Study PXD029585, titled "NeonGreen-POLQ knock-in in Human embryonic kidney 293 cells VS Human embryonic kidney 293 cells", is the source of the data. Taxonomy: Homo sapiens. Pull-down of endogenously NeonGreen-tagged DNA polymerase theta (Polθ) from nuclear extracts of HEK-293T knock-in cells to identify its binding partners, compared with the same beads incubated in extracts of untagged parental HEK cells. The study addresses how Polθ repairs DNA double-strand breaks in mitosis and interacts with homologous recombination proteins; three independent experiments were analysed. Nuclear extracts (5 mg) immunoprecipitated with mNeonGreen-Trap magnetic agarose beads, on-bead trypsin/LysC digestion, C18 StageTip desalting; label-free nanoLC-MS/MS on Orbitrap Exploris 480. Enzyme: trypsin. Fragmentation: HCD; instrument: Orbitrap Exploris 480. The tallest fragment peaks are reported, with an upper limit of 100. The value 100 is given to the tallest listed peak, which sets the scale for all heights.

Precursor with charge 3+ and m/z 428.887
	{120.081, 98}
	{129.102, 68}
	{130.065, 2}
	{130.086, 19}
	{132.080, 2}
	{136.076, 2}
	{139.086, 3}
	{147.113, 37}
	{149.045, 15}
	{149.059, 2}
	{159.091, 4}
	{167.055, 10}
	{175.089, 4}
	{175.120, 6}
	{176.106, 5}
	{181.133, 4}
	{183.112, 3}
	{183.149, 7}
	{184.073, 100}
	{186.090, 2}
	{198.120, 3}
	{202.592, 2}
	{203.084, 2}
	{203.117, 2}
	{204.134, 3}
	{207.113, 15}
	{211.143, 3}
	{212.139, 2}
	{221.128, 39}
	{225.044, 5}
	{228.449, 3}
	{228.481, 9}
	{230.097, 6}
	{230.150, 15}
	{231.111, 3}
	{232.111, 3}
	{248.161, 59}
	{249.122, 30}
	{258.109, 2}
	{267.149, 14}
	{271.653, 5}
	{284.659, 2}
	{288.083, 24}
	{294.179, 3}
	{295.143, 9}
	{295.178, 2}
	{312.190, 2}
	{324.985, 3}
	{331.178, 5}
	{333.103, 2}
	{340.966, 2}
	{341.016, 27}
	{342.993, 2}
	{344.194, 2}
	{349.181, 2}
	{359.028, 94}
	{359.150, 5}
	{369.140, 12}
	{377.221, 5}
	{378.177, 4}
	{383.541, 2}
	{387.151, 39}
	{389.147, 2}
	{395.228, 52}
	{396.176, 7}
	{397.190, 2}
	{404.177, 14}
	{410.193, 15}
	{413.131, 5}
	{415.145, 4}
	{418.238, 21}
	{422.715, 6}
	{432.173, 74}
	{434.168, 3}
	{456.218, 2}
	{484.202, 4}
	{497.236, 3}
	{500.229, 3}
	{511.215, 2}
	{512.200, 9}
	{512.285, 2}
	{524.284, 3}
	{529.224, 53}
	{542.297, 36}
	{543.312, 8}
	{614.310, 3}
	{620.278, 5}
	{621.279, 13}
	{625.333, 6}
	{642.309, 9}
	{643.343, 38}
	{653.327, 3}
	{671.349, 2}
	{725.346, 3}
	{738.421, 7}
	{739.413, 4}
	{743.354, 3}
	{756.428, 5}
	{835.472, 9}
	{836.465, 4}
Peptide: KEGEAVEFTFK
Confidence: secure, 98%
Mods: none; Theoretical neutral mass: 1283.6398 Da; Intensity explained: 33%; Bonds covered: 5 of 10; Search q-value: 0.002; Protein's organism: Homo sapiens; Order not fixed by the main ion series: K1-V6
Peak identities: 120.081 -> immonium F, 129.102 -> y1-H2O, 130.086 -> y1-NH3, 147.113 -> y1, 198.120 -> y3(2+), 230.150 -> a2, 249.122 -> b5-H2O(2+), 258.109 -> int(GEA), 271.653 -> y4(2+), 294.179 -> y2, 377.221 -> y3-H2O, 387.151 -> int(EGEA), 395.228 -> y3, 497.236 -> b5-H2O, 524.284 -> y4-H2O, 542.297 -> y4, 614.310 -> b6, 653.327 -> y5-H2O, 671.349 -> y5, 725.346 -> b7-H2O, 743.354 -> b7